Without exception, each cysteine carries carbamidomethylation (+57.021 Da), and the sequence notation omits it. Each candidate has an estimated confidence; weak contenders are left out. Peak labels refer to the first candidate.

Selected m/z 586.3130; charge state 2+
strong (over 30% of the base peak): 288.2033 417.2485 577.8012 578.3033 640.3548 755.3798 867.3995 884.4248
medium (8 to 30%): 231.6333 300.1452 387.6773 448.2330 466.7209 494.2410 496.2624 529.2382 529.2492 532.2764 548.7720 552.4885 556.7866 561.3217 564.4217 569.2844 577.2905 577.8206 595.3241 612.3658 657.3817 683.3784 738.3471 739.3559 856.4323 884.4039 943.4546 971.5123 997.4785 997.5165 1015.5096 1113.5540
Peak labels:
884.4248 → b7
755.3798 → b6
417.2485 → y3
578.3033 → precursor-NH3 2+ isotope
288.2033 → y2
577.8012 → precursor-NH3 2+
867.3995 → b7-NH3
640.3548 → b5
997.5165 → b8
738.3471 → b6-NH3
856.4323 → a7
1015.5096 → y8
532.2764 → y4
Call: RQQQVDELR
Match confidence: almost certain, 98%
Runners-up: none
Molecular formula: C47H82N18O17
Calculated monoisotopic mass: 1170.6105 Da
Bond coverage: 5 of 8
Measured neutral mass: 1170.611 Da

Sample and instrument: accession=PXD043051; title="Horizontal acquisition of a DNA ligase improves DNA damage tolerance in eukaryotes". Sample origin: Adineta vaga. Experimental condition: material: whole animal soluble protein extract. Digestion was done with trypsin. The experiment used timsTOF Pro as its mass spectrometer.